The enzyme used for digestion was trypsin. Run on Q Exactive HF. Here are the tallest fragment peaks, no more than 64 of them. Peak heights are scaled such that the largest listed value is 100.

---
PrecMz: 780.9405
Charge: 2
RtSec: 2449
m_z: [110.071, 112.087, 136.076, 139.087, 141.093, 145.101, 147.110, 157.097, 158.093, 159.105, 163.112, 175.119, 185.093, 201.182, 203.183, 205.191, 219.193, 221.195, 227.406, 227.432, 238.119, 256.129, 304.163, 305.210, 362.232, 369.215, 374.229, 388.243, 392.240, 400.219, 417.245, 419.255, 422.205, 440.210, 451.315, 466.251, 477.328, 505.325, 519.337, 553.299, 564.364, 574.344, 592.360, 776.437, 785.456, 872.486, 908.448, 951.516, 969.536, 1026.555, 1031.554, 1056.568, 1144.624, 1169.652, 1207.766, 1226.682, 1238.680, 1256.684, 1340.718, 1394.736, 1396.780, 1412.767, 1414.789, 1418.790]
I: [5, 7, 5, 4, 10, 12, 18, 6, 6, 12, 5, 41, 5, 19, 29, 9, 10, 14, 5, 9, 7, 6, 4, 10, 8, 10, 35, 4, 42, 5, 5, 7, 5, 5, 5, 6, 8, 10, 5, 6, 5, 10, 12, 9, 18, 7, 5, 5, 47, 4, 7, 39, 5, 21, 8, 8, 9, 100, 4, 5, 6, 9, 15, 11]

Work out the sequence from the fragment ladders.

A neutral mass of 1559.866 Da follows from the precursor at m/z 780.9405 with charge 2+.

From a start of water plus a proton (19.018), the y ions read from the C-terminal end:
y1 175.119: +156.101 = R
y2 304.163: +129.044 = E
y3 417.245: +113.082 = L/I
y? 785.456: +368.211 = an unassigned stretch
y? 872.486: +87.030 = S
y? 969.536: +97.050 = P
y? 1056.568: +87.032 = S
y? 1169.652: +113.084 = L/I
From the last y ion up to MH+: 391.22 = S with the terminal +304.21

b fragments, read from the N-terminus, starting with one proton (1.007):
b1 392.240: +391.233 = S with the terminal +304.21
b2 505.325: +113.085 = L/I
b3 592.360: +87.035 = S
b5 776.437: +184.077 = maybe P + S; order not shown
b? 1031.554: +255.117 = an unassigned stretch

The complement of y 417.245 lies 113.08 from b 1031.554: L/I

What the steps support is (itraq8)-SLSPS[gap 255.117]LLER; they leave the rest open. Any L could be I.

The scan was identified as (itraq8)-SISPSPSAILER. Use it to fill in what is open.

255.117 = PSA (calculated 255.122)
Its calculated mass is 1559.883 Da, and the precursor gives 1559.866.

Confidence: 0.90
Explained peaks:
- 969.536: y9
- 392.240: b1
- 175.119: y1
- 1056.568: y10
- 1169.652: y11
- 785.456: y7
- 592.360: b3
- 505.325: b2
- 574.344: b3-H2O
- 369.215: internal-PSAI
- 776.437: b5
- 477.328: a2
- 112.087: R-NH3 immonium
- 872.486: y8
- 1031.554: b8
- 238.119: internal-PSA-H2O
- 553.299: internal-PSPSAI
- 256.129: internal-PSA
- 158.093: y1-NH3
- 564.364: a3
- 417.245: y3
- 400.219: y3-NH3
- 951.516: y9-H2O
- 304.163: y2